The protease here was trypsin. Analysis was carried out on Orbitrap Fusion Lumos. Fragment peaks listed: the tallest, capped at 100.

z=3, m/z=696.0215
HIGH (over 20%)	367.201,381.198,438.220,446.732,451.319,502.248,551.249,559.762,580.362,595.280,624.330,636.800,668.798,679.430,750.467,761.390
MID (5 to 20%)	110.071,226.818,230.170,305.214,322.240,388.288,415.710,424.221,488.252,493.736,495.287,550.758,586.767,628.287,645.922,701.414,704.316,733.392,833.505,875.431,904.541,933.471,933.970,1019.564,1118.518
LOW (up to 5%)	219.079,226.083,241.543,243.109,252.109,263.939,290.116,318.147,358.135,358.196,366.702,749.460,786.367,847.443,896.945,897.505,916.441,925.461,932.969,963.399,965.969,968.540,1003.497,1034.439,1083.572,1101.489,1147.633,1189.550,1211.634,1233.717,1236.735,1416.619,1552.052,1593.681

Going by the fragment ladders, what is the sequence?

The precursor ion (m/z 696.0215, charge 3+) has a neutral mass of 2085.043 Da.

For the y series, read from the C-terminus and start from water plus a proton (19.018):
y1 451.319: +432.301 = K(+304.21)
y2 580.362: +129.043 = E
y3 679.430: +99.068 = V
y4 750.467: +71.037 = A
y5 897.505: +147.038 = M(+15.99)
y6 968.540: +71.035 = A
y7 1083.572: +115.032 = D
y8 1211.634: +128.062 = Q
What is left from the last y ion to MH+: 874.42 = a stretch that the mass alone does not identify

Start at 1.007 (a proton) and follow the b series from the N-terminus:
b1 495.287: +494.280 = W(+3.99) with the terminal +304.21
b2 624.330: +129.043 = E
b3 761.390: +137.060 = H
b4 875.431: +114.041 = N
b5 1003.497: +128.066 = Q
b6 1118.518: +115.021 = D
b7 1189.550: +71.032 = A

The peptide that matches is [TMTpro]-W[Trp->Kynurenin]EHNQDAM[Oxidation]AVEK[TMTpro], with a calculated mass of 2085.045 Da.

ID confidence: 0.90
Peak identities: H immonium 110.071 | internal AM[Oxidation] 219.079 | internal NQ 243.109 | internal HN 252.109 | internal AM[Oxidation]A 290.116 | intact tag 305.214 | internal M[Oxidation]AV 318.147 | internal NQD 358.135 | b3++ 381.198 | b4++ 438.220 | y1 451.319 | b5-NH3++ 493.736 | b1 495.287 | b5++ 502.248 | b6-H2O++ 550.758 | b6-NH3++ 551.249 | b6++ 559.762 | y2 580.362 | b7-NH3++ 586.767 | b7++ 595.280 | b2 624.330 | b8++ 668.798 | y3 679.430 | b9++ 704.316 | a3 733.392 | y4 750.467 | b3 761.390 | y5-CH4SO 833.505 | a4 847.443 | b4 875.431 | y5 897.505 | y6-CH4SO 904.541 | y6 968.540 | b5 1003.497 | y7-CH4SO 1019.564 | y7 1083.572 | b6-NH3 1101.489 | b6 1118.518 | y8-CH4SO 1147.633 | b7 1189.550 | y8 1211.634